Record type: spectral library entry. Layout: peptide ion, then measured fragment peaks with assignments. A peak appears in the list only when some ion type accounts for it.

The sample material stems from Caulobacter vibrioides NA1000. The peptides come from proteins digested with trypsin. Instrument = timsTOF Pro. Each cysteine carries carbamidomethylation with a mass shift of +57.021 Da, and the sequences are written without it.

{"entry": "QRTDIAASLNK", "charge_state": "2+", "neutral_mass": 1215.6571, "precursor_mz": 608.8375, "mz": [244.13, 261.16, 343.19, 374.24, 444.25, 461.27, 501.24, 532.31, 599.83, 614.32, 685.36, 716.43, 728.40, 756.40, 815.44, 825.42, 843.43, 928.52, 938.50, 956.52, 1070.56, 1216.66], "intensity": [14, 12, 11, 20, 10, 19, 38, 12, 75, 27, 40, 11, 19, 14, 14, 45, 29, 25, 21, 57, 18, 999], "ann": ["y_2-NH3+", "y_2+", "b_6++", "y_3+", "y_4-NH3+", "y_4+", "b_4+", "y_5+", "parent-H2O++", "b_5+", "b_6+", "y_7+", "a_7+", "b_7+", "a_8+", "b_8-H2O+", "b_8+", "a_9+", "b_9-H2O+", "b_9+", "b_10+", "parent+"]}
Confidence: very strong, 99%

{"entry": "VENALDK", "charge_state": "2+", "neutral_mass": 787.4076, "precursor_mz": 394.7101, "mz": [201.13, 245.11, 262.14, 297.12, 315.13, 375.22, 414.20, 428.25, 446.26, 560.30, 624.30, 671.34, 672.33, 689.35], "intensity": [30, 48, 365, 238, 345, 350, 70, 36, 330, 406, 31, 61, 285, 999], "ann": ["a_2+", "y_2-NH3+", "y_2+", "internal-ENA-H2O", "internal-ENA", "y_3+", "b_4+", "y_4-H2O+", "y_4+", "y_5+", "b_6-H2O+", "y_6-H2O+", "y_6-NH3+", "y_6+"]}
Confidence: very strong, 98%